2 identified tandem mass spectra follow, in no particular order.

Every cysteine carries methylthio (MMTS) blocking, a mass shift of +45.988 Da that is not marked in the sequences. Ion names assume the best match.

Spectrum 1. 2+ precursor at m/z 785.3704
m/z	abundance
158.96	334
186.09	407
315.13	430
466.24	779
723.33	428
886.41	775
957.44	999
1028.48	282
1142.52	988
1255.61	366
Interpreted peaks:
* 466.24 = y4
* 723.33 = y7
* 886.41 = y8
* 957.44 = y9
* 1028.48 = y10
* 1142.52 = y11
* 1255.61 = y12
* 186.09 = b2
* 315.13 = b3
Candidates, best first:
- ANELNAAYAADGYAR, probability 0.99
Modified residues: none
Matched intensity: 94%

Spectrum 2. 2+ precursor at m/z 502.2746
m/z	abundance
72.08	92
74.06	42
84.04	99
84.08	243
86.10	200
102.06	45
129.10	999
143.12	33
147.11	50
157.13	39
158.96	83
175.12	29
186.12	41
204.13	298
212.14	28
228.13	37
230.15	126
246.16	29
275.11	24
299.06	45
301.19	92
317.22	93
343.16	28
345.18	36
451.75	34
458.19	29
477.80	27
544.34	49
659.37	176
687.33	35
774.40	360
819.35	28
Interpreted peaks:
* 147.11 = y1
* 204.13 = y2
* 317.22 = y3
* 544.34 = y5
* 659.37 = y6
* 774.40 = y7
* 451.75 = y8^2
* 230.15 = b2
* 345.18 = b3
* 687.33 = b6
* 129.10 = y1-H2O
* 186.12 = y2-H2O
* 212.14 = b2-H2O
* 74.06 = a1
* 228.13 = int. NL
* 343.16 = int. N[+0.9840]NL
* 458.19 = int. DN[+0.9840]NL
* 84.08 = Imm-K-NH3
* 86.10 = Imm-L/I
Candidates, best first:
- TKDN[+0.9840]NLLGK, probability 0.95
Modified residues: deamidation on N4
Matched intensity: 81%

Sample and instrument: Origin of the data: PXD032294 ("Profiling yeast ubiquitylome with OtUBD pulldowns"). The sample material stems from Saccharomyces cerevisiae. Sample details: material: whole cell lysate, affinity pulldown eluate; medium: YPD; time: mid-exponential phase. The proteins had been digested by trypsin. The spectra were recorded on Q Exactive.